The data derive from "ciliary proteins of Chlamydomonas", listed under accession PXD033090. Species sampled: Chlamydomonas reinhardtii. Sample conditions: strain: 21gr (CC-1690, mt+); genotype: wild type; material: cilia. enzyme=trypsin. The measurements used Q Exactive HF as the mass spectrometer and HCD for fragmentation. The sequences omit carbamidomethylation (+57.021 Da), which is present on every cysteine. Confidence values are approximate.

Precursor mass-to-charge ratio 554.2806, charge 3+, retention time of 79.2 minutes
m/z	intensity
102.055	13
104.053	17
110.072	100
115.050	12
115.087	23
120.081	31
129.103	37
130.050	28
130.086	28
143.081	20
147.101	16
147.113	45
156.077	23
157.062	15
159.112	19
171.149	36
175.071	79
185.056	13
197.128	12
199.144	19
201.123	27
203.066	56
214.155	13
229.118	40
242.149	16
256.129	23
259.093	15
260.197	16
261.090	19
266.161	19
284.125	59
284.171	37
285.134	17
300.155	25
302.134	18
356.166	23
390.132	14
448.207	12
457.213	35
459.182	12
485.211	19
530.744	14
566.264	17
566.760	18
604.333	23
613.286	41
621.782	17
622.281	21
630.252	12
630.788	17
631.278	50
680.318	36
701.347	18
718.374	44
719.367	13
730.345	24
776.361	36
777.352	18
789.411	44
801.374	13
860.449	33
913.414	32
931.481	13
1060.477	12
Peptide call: QLMEEVAAANSEQIK
Confidence: 0.99
Modifications: none; Molecular formula: C69H117N19O26S; Calculated mass: 1659.8138 Da; Error: +3.7 ppm; Bonds covered: 9 of 14; From protein: Cilia- and flagella-associated protein 45 (CFAP45, A8I9E8); Residues: 266-280; Organism: Chlamydomonas reinhardtii; Measured neutral mass: 1659.820 Da
Fragment annotation: 102.055 -> imm. E | 104.053 -> imm. M | 129.103 -> y1-H2O | 130.086 -> y1-NH3 | 147.113 -> y1 | 214.155 -> a2 | 242.149 -> b2 | 260.197 -> y2 | 300.155 -> int. EVA | 356.166 -> b3-NH3 | 390.132 -> int. MEE | 459.182 -> int. NSEQ | 485.211 -> b4-NH3 | 604.333 -> y5 | 631.278 -> b5 | 701.347 -> y6-NH3 | 718.374 -> y6 | 730.345 -> b6 | 789.411 -> y7 | 860.449 -> y8 | 931.481 -> y9